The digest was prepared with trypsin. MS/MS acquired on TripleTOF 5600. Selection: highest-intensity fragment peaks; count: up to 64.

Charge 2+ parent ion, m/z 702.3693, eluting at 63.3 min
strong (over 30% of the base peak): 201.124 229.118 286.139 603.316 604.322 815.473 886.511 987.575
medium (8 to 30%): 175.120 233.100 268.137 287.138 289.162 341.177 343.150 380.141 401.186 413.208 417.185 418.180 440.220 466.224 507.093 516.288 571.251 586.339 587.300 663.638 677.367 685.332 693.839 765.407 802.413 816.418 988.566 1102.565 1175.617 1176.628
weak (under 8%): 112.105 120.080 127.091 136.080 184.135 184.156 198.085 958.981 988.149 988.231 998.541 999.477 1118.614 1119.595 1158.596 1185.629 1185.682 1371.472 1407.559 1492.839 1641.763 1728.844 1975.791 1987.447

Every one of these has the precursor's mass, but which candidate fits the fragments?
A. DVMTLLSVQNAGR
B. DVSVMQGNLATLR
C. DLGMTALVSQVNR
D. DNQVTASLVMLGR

DLGMTALVSQVNR, candidate C. The matched b and y ions number 1 for A, 1 for B, 11 for C and 1 for D.

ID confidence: confident, 99%
Fragment matches:
175.120: y1
289.162: y2
516.288: y4
603.316: y5
815.473: y7
886.511: y8
1118.614: y10
1175.617: y11
229.118: b2
286.139: b3
417.185: b4
1158.596: y11-NH3
571.251: b6-H2O
999.477: b10-NH3
201.124: a2